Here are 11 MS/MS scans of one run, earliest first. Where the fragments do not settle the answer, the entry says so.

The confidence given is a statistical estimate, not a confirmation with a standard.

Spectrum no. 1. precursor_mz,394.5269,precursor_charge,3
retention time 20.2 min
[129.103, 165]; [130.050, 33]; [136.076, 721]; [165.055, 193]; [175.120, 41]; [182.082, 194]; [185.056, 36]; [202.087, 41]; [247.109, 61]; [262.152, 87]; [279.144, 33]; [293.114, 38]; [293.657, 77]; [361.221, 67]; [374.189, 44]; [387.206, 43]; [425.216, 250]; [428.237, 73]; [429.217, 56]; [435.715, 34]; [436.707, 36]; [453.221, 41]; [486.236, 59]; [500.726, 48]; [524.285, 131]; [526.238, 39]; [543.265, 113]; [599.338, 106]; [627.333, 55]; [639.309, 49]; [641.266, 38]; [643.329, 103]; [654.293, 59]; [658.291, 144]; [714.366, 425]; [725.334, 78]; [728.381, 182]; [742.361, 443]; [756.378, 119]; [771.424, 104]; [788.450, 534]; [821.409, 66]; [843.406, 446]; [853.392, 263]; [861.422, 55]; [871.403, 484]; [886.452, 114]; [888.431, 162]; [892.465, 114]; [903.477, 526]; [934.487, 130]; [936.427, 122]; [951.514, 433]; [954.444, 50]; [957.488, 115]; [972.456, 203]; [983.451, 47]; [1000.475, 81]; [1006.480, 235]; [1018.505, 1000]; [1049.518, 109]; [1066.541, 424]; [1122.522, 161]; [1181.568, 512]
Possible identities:
1. DDRRDVSRY: confident
Matched peaks:
[129.103, 165] ?; [130.050, 33] ?; [136.076, 721] Imm-Y; [165.055, 193] ?; [175.120, 41] ?; [182.082, 194] y1; [185.056, 36] ?; [202.087, 41] ?; [247.109, 61] ?; [262.152, 87] ?; [279.144, 33] ?; [293.114, 38] ?; [293.657, 77] ?; [361.221, 67] ?; [374.189, 44] ?; [387.206, 43] ?; [425.216, 250] y3; [428.237, 73] DRR internal; [429.217, 56] ?; [435.715, 34] ?; [436.707, 36] ?; [453.221, 41] ?; [486.236, 59] ?; [500.726, 48] ?; [524.285, 131] y4; [526.238, 39] b4-NH3; [543.265, 113] b4; [599.338, 106] ?; [627.333, 55] ?; [639.309, 49] y5; [641.266, 38] b5-NH3; [643.329, 103] ?; [654.293, 59] ?; [658.291, 144] b5; [714.366, 425] ?; [725.334, 78] ?; [728.381, 182] ?; [742.361, 443] ?; [756.378, 119] ?; [771.424, 104] ?; [788.450, 534] ?; [821.409, 66] ?; [843.406, 446] ?; [853.392, 263] ?; [861.422, 55] ?; [871.403, 484] ?; [886.452, 114] ?; [888.431, 162] ?; [892.465, 114] ?; [903.477, 526] ?; [934.487, 130] y7-NH3; [936.427, 122] ?; [951.514, 433] y7; [954.444, 50] ?; [957.488, 115] ?; [972.456, 203] ?; [983.451, 47] ?; [1000.475, 81] ?; [1006.480, 235] ?; [1018.505, 1000] ?; [1049.518, 109] y8-NH3; [1066.541, 424] y8; [1122.522, 161] ?; [1181.568, 512] p

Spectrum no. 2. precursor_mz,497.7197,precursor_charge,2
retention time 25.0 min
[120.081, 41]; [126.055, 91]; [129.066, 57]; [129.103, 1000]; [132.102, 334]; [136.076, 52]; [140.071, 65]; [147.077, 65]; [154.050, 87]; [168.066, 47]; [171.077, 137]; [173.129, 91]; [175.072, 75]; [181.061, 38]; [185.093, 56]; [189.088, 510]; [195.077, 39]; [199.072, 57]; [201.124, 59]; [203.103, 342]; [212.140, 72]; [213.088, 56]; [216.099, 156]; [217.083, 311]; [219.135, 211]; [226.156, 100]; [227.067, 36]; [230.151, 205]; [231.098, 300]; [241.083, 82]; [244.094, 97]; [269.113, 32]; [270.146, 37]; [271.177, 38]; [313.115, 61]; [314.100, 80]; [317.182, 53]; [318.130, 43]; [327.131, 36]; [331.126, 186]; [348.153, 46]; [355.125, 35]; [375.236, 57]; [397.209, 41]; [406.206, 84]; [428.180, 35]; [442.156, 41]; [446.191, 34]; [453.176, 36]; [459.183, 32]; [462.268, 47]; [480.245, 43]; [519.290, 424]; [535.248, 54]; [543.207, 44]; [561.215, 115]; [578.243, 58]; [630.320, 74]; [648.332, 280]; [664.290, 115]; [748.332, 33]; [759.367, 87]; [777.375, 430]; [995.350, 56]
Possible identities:
1. TESQDQSSL: probable
Matched peaks:
[120.081, 41] ?; [126.055, 91] ?; [129.066, 57] ?; [129.103, 1000] ?; [132.102, 334] y1; [136.076, 52] ?; [140.071, 65] ?; [147.077, 65] ?; [154.050, 87] ?; [168.066, 47] ?; [171.077, 137] ?; [173.129, 91] ?; [175.072, 75] ?; [181.061, 38] ?; [185.093, 56] ?; [189.088, 510] ?; [195.077, 39] ?; [199.072, 57] ?; [201.124, 59] y2-H2O; [203.103, 342] a2; [212.140, 72] ?; [213.088, 56] b2-H2O; [216.099, 156] ?; [217.083, 311] ?; [219.135, 211] y2; [226.156, 100] ?; [227.067, 36] ?; [230.151, 205] ?; [231.098, 300] b2; [241.083, 82] ?; [244.094, 97] ?; [269.113, 32] ?; [270.146, 37] ?; [271.177, 38] ?; [313.115, 61] SQD-H2O internal; [314.100, 80] ?; [317.182, 53] ?; [318.130, 43] b3; [327.131, 36] ?; [331.126, 186] SQD internal; [348.153, 46] ?; [355.125, 35] ?; [375.236, 57] ?; [397.209, 41] ?; [406.206, 84] ?; [428.180, 35] b4-H2O; [442.156, 41] ?; [446.191, 34] b4; [453.176, 36] ?; [459.183, 32] SQDQ internal; [462.268, 47] ?; [480.245, 43] ?; [519.290, 424] ?; [535.248, 54] ?; [543.207, 44] b5-H2O; [561.215, 115] b5; [578.243, 58] ?; [630.320, 74] ?; [648.332, 280] ?; [664.290, 115] ?; [748.332, 33] ?; [759.367, 87] ?; [777.375, 430] ?; [995.350, 56] ?
Apparently also in the isolation window: SEEEGSSRL (2+, m/z 497.23): b2 217.083, y3 375.236, y4 462.268, y5 519.290, y6 648.332, y7 777.375

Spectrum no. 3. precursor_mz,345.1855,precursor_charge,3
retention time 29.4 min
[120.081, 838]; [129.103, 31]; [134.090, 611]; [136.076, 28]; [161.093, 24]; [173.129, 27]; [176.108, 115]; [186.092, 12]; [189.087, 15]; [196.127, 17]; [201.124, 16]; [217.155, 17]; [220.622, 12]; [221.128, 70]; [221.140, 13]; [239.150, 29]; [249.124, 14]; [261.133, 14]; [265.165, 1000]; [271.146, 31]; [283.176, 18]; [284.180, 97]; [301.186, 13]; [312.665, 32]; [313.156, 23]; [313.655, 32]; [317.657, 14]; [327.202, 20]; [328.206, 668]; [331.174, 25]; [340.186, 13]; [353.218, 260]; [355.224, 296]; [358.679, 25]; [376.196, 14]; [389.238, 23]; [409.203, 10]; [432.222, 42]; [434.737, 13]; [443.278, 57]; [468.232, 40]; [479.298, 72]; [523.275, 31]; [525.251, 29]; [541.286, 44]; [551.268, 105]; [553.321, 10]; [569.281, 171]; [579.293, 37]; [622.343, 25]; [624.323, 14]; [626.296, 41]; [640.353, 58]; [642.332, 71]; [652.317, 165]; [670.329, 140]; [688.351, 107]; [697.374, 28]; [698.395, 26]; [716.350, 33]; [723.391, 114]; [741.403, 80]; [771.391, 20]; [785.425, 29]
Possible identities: unknown

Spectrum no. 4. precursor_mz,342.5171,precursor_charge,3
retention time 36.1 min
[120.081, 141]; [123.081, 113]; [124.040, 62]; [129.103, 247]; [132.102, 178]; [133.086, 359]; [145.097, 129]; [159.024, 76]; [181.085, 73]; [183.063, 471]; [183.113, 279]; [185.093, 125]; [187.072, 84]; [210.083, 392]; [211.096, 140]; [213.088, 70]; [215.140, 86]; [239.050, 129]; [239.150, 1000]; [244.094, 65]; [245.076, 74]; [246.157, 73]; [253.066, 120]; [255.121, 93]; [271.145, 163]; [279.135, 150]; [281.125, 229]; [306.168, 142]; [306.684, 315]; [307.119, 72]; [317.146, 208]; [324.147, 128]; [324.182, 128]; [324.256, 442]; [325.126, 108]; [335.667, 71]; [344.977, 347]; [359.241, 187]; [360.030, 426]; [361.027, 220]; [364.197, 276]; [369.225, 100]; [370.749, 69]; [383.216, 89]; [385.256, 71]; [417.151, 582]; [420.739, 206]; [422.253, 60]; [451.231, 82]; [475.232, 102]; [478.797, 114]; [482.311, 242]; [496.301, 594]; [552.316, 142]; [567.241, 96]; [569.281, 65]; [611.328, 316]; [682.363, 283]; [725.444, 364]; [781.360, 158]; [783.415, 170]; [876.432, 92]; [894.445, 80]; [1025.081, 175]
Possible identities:
1. IETADHARL: confident
Matched peaks:
[120.081, 141] ?; [123.081, 113] ?; [124.040, 62] ?; [129.103, 247] ?; [132.102, 178] y1; [133.086, 359] ?; [145.097, 129] ?; [159.024, 76] ?; [181.085, 73] ?; [183.063, 471] ?; [183.113, 279] ?; [185.093, 125] ?; [187.072, 84] ?; [210.083, 392] ?; [211.096, 140] ?; [213.088, 70] ?; [215.140, 86] a2; [239.050, 129] ?; [239.150, 1000] ?; [244.094, 65] ?; [245.076, 74] ?; [246.157, 73] ?; [253.066, 120] ?; [255.121, 93] ?; [271.145, 163] ?; [279.135, 150] ?; [281.125, 229] ?; [306.168, 142] y5^2+; [306.684, 315] ?; [307.119, 72] ?; [317.146, 208] ?; [324.147, 128] ?; [324.182, 128] ?; [324.256, 442] ?; [325.126, 108] ?; [335.667, 71] ?; [344.977, 347] ?; [359.241, 187] y3; [360.030, 426] ?; [361.027, 220] ?; [364.197, 276] ?; [369.225, 100] ?; [370.749, 69] ?; [383.216, 89] ?; [385.256, 71] ?; [417.151, 582] ?; [420.739, 206] ?; [422.253, 60] ?; [451.231, 82] ?; [475.232, 102] ?; [478.797, 114] ?; [482.311, 242] ?; [496.301, 594] y4; [552.316, 142] ?; [567.241, 96] ?; [569.281, 65] ?; [611.328, 316] y5; [682.363, 283] y6; [725.444, 364] ?; [781.360, 158] ?; [783.415, 170] y7; [876.432, 92] b8-H2O; [894.445, 80] b8; [1025.081, 175] ?

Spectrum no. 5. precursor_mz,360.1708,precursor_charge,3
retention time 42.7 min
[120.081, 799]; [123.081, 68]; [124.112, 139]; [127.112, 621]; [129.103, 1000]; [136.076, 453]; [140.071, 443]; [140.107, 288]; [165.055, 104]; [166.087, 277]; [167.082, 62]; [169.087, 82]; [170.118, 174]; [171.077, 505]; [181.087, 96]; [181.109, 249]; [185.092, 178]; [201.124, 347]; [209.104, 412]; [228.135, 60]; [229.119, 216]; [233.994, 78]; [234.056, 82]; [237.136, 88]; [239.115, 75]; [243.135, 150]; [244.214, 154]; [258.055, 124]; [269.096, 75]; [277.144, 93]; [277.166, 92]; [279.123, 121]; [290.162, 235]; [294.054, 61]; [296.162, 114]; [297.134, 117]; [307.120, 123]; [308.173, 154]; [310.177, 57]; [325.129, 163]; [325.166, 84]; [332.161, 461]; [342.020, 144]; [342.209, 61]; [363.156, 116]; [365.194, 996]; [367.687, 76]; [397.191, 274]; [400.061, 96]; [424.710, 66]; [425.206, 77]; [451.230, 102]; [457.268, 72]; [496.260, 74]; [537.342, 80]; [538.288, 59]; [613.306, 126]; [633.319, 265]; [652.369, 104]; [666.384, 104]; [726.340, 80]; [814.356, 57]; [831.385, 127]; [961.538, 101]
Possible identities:
1. ETNTHVKCF: confident
Matched peaks:
[120.081, 799] Imm-F; [123.081, 68] ?; [124.112, 139] ?; [127.112, 621] ?; [129.103, 1000] ?; [136.076, 453] ?; [140.071, 443] ?; [140.107, 288] ?; [165.055, 104] ?; [166.087, 277] y1; [167.082, 62] ?; [169.087, 82] ?; [170.118, 174] ?; [171.077, 505] ?; [181.087, 96] ?; [181.109, 249] ?; [185.092, 178] ?; [201.124, 347] ?; [209.104, 412] ?; [228.135, 60] ?; [229.119, 216] ?; [233.994, 78] ?; [234.056, 82] ?; [237.136, 88] ?; [239.115, 75] ?; [243.135, 150] ?; [244.214, 154] ?; [258.055, 124] ?; [269.096, 75] y2; [277.144, 93] ?; [277.166, 92] ?; [279.123, 121] ?; [290.162, 235] ?; [294.054, 61] ?; [296.162, 114] ?; [297.134, 117] ?; [307.120, 123] ?; [308.173, 154] ?; [310.177, 57] ?; [325.129, 163] ?; [325.166, 84] ?; [332.161, 461] ?; [342.020, 144] ?; [342.209, 61] ?; [363.156, 116] ?; [365.194, 996] ?; [367.687, 76] y6^2+; [397.191, 274] y3; [400.061, 96] ?; [424.710, 66] y7^2+; [425.206, 77] ?; [451.230, 102] ?; [457.268, 72] ?; [496.260, 74] y4; [537.342, 80] ?; [538.288, 59] ?; [613.306, 126] ?; [633.319, 265] y5; [652.369, 104] ?; [666.384, 104] ?; [726.340, 80] ?; [814.356, 57] ?; [831.385, 127] y7-NH3; [961.538, 101] ?

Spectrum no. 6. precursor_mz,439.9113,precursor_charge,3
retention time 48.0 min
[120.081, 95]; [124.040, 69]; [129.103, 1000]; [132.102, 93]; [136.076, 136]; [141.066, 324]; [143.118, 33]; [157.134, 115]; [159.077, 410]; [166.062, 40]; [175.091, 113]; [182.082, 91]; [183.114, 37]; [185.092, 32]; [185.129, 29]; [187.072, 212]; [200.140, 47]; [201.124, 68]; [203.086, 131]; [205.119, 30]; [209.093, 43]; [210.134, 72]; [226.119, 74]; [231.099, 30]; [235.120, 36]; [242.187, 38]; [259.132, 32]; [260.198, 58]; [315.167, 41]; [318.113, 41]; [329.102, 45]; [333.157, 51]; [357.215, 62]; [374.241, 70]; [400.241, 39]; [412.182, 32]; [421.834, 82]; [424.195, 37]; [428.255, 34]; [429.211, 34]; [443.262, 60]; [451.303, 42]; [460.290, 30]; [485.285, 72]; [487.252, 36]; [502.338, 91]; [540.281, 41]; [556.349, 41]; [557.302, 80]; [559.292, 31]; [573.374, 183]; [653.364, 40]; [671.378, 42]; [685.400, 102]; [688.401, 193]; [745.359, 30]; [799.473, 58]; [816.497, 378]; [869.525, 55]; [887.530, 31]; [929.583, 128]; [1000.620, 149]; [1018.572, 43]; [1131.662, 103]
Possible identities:
1. GEMALKDAKNKL: confident
Matched peaks:
[120.081, 95] ?; [124.040, 69] ?; [129.103, 1000] ?; [132.102, 93] y1; [136.076, 136] ?; [141.066, 324] ?; [143.118, 33] ?; [157.134, 115] ?; [159.077, 410] a2; [166.062, 40] ?; [175.091, 113] ?; [182.082, 91] ?; [183.114, 37] ?; [185.092, 32] ?; [185.129, 29] ?; [187.072, 212] b2; [200.140, 47] ?; [201.124, 68] ?; [203.086, 131] ?; [205.119, 30] ?; [209.093, 43] ?; [210.134, 72] ?; [226.119, 74] ?; [231.099, 30] ?; [235.120, 36] ?; [242.187, 38] y2-H2O; [259.132, 32] ?; [260.198, 58] y2; [315.167, 41] KDA internal; [318.113, 41] b3; [329.102, 45] ?; [333.157, 51] ?; [357.215, 62] y3-NH3; [374.241, 70] y3; [400.241, 39] y7-NH3^2+; [412.182, 32] ?; [421.834, 82] ?; [424.195, 37] ?; [428.255, 34] ALKD internal; [429.211, 34] DAKN internal; [443.262, 60] KDAK internal; [451.303, 42] ?; [460.290, 30] ?; [485.285, 72] ?; [487.252, 36] ?; [502.338, 91] y4; [540.281, 41] ?; [556.349, 41] y5-NH3; [557.302, 80] ?; [559.292, 31] ?; [573.374, 183] y5; [653.364, 40] ?; [671.378, 42] y6-NH3; [685.400, 102] ?; [688.401, 193] y6; [745.359, 30] b7; [799.473, 58] y7-NH3; [816.497, 378] y7; [869.525, 55] ?; [887.530, 31] ?; [929.583, 128] y8; [1000.620, 149] y9; [1018.572, 43] ?; [1131.662, 103] y10

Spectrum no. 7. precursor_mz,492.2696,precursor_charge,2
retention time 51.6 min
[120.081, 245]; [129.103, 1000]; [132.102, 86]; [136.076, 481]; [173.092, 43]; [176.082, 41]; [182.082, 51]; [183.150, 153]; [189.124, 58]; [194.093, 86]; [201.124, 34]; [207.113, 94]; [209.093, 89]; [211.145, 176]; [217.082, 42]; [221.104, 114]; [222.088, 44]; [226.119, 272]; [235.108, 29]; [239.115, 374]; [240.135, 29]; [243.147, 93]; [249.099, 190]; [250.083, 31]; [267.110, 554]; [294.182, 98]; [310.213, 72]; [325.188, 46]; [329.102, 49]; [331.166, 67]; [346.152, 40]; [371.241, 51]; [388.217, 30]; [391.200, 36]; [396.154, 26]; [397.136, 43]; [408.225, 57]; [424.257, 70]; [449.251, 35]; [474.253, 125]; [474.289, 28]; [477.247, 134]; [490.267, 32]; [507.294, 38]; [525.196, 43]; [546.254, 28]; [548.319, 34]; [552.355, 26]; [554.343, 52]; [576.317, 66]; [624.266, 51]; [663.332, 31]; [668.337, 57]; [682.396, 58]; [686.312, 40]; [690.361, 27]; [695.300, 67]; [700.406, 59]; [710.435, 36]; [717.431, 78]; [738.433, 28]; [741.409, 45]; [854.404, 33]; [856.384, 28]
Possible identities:
1. HEPIVNKF: probable
Matched peaks:
[120.081, 245] Imm-F; [129.103, 1000] ?; [132.102, 86] ?; [136.076, 481] ?; [173.092, 43] ?; [176.082, 41] ?; [182.082, 51] ?; [183.150, 153] ?; [189.124, 58] ?; [194.093, 86] ?; [201.124, 34] ?; [207.113, 94] ?; [209.093, 89] ?; [211.145, 176] ?; [217.082, 42] ?; [221.104, 114] ?; [222.088, 44] ?; [226.119, 272] ?; [235.108, 29] ?; [239.115, 374] a2; [240.135, 29] ?; [243.147, 93] ?; [249.099, 190] b2-H2O; [250.083, 31] ?; [267.110, 554] b2; [294.182, 98] y2; [310.213, 72] PIV internal; [325.188, 46] ?; [329.102, 49] ?; [331.166, 67] ?; [346.152, 40] b3-H2O; [371.241, 51] ?; [388.217, 30] ?; [391.200, 36] y3-NH3; [396.154, 26] ?; [397.136, 43] ?; [408.225, 57] y3; [424.257, 70] PIVN internal; [449.251, 35] a4; [474.253, 125] ?; [474.289, 28] ?; [477.247, 134] b4; [490.267, 32] y4-NH3; [507.294, 38] y4; [525.196, 43] ?; [546.254, 28] ?; [548.319, 34] a5; [552.355, 26] PIVNK internal; [554.343, 52] ?; [576.317, 66] b5; [624.266, 51] ?; [663.332, 31] ?; [668.337, 57] ?; [682.396, 58] ?; [686.312, 40] ?; [690.361, 27] b6; [695.300, 67] ?; [700.406, 59] y6-NH3; [710.435, 36] ?; [717.431, 78] y6; [738.433, 28] ?; [741.409, 45] ?; [854.404, 33] ?; [856.384, 28] ?

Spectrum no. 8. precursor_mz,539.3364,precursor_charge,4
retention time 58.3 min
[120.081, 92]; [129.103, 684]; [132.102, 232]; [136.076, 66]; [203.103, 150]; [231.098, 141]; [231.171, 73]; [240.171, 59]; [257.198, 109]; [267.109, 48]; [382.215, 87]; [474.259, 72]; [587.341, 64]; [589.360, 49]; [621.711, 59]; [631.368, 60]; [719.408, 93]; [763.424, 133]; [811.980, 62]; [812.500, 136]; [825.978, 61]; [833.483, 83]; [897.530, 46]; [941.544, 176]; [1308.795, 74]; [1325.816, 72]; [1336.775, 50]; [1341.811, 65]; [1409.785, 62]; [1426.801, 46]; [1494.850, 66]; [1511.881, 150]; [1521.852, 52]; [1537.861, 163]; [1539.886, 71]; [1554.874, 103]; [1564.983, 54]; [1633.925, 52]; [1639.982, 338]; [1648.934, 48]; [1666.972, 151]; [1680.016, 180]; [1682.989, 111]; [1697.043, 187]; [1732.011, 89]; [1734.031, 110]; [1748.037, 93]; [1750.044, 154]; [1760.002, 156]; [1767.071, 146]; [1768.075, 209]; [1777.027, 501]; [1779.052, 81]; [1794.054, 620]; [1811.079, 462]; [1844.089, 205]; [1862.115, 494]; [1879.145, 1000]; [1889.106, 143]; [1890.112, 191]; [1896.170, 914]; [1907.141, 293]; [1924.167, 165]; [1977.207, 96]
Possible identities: not identified

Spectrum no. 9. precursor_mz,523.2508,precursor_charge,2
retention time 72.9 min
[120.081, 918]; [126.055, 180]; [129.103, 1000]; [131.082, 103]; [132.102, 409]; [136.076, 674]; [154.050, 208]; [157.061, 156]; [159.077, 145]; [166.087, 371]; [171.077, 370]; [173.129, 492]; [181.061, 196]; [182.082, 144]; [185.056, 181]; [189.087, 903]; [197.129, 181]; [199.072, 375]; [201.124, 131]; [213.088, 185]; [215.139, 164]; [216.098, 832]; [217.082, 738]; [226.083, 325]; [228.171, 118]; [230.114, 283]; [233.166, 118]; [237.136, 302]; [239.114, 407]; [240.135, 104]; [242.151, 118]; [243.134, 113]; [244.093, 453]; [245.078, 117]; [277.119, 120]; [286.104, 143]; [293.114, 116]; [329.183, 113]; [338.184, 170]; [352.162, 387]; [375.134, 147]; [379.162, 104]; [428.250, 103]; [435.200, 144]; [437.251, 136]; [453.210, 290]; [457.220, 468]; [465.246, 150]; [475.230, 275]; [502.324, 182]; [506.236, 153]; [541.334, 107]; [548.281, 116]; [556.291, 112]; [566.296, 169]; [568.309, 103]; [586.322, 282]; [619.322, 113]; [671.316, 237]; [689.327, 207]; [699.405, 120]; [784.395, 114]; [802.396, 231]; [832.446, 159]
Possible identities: no confident match

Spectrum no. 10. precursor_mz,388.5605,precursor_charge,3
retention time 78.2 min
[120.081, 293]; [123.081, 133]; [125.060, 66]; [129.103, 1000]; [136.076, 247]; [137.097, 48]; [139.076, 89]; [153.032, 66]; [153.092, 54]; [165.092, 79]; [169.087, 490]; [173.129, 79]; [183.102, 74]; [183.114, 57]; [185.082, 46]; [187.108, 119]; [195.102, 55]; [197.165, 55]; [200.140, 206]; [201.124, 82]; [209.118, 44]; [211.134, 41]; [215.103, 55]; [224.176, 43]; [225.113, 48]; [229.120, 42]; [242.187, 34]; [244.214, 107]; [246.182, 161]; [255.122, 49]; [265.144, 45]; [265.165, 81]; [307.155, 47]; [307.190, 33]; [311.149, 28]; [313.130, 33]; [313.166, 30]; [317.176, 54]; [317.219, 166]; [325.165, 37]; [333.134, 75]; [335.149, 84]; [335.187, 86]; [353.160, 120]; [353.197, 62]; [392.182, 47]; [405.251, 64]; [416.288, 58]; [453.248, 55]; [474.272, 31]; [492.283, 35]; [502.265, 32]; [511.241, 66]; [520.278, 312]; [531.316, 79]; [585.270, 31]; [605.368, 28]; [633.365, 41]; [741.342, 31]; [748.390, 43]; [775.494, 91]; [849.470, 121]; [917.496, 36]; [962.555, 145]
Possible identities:
1. KLYDIDVAKV: confident
Matched peaks:
[120.081, 293] ?; [123.081, 133] ?; [125.060, 66] ?; [129.103, 1000] ?; [136.076, 247] Imm-Y; [137.097, 48] ?; [139.076, 89] ?; [153.032, 66] ?; [153.092, 54] ?; [165.092, 79] ?; [169.087, 490] ?; [173.129, 79] ?; [183.102, 74] ?; [183.114, 57] ?; [185.082, 46] ?; [187.108, 119] ?; [195.102, 55] ?; [197.165, 55] ?; [200.140, 206] ?; [201.124, 82] ?; [209.118, 44] ?; [211.134, 41] ?; [215.103, 55] ?; [224.176, 43] b2-H2O; [225.113, 48] ?; [229.120, 42] ?; [242.187, 34] b2; [244.214, 107] ?; [246.182, 161] y2; [255.122, 49] ?; [265.144, 45] ?; [265.165, 81] ?; [307.155, 47] ?; [307.190, 33] ?; [311.149, 28] ?; [313.130, 33] ?; [313.166, 30] ?; [317.176, 54] ?; [317.219, 166] y3; [325.165, 37] ?; [333.134, 75] ?; [335.149, 84] ?; [335.187, 86] ?; [353.160, 120] ?; [353.197, 62] ?; [392.182, 47] LYD internal; [405.251, 64] b3; [416.288, 58] y4; [453.248, 55] ?; [474.272, 31] ?; [492.283, 35] a4; [502.265, 32] b4-H2O; [511.241, 66] ?; [520.278, 312] b4; [531.316, 79] y5; [585.270, 31] ?; [605.368, 28] a5; [633.365, 41] b5; [741.342, 31] ?; [748.390, 43] b6; [775.494, 91] ?; [849.470, 121] ?; [917.496, 36] ?; [962.555, 145] ?

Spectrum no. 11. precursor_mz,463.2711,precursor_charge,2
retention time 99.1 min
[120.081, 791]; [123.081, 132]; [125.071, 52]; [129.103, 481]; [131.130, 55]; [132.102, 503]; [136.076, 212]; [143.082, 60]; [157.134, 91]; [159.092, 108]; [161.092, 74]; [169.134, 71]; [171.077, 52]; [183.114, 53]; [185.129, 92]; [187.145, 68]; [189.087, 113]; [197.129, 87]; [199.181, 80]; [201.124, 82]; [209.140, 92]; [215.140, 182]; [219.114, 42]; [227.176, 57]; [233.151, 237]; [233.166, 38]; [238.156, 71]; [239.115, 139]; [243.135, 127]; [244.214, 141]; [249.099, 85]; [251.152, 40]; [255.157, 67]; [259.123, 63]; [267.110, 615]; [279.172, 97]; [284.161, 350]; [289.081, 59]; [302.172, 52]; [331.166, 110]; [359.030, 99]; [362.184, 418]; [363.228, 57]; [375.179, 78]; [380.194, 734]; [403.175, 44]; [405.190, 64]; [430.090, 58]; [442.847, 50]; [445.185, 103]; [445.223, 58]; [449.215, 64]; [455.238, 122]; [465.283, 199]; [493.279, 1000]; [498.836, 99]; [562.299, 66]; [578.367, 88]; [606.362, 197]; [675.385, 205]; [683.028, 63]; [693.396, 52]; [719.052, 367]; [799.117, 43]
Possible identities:
1. HELLISTL: probable
Matched peaks:
[120.081, 791] ?; [123.081, 132] ?; [125.071, 52] ?; [129.103, 481] ?; [131.130, 55] ?; [132.102, 503] y1; [136.076, 212] ?; [143.082, 60] ?; [157.134, 91] ?; [159.092, 108] ?; [161.092, 74] ST-CO internal; [169.134, 71] ?; [171.077, 52] ST-H2O internal; [183.114, 53] IS-H2O internal; [185.129, 92] ?; [187.145, 68] ?; [189.087, 113] ST internal; [197.129, 87] ?; [199.181, 80] LL-CO internal; [201.124, 82] IS internal; [209.140, 92] ?; [215.140, 182] y2-H2O; [219.114, 42] ?; [227.176, 57] LL internal; [233.151, 237] y2; [233.166, 38] ?; [238.156, 71] ?; [239.115, 139] a2; [243.135, 127] EL internal; [244.214, 141] ?; [249.099, 85] b2-H2O; [251.152, 40] ?; [255.157, 67] ?; [259.123, 63] ?; [267.110, 615] b2; [279.172, 97] ?; [284.161, 350] ?; [289.081, 59] ?; [302.172, 52] y3-H2O; [331.166, 110] ?; [359.030, 99] ?; [362.184, 418] b3-H2O; [363.228, 57] ?; [375.179, 78] ?; [380.194, 734] b3; [403.175, 44] ?; [405.190, 64] ?; [430.090, 58] ?; [442.847, 50] ?; [445.185, 103] ?; [445.223, 58] ?; [449.215, 64] ?; [455.238, 122] ?; [465.283, 199] a4; [493.279, 1000] b4; [498.836, 99] ?; [562.299, 66] ?; [578.367, 88] a5; [606.362, 197] b5; [675.385, 205] b6-H2O; [683.028, 63] ?; [693.396, 52] b6; [719.052, 367] ?; [799.117, 43] ?

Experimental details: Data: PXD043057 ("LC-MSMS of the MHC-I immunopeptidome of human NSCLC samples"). The sample was obtained from Homo sapiens. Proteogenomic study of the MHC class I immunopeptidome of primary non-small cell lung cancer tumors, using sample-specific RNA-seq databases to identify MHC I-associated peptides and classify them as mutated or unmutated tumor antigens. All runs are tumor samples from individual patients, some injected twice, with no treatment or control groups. Sample conditions: material: lung tumor tissue; clinical group: non-small cell lung carcinoma; extract: MHC class I immunoprecipitation (W6/32), eluted peptides. No protease was used to prepare these peptides. The peptides were measured on orbitrap.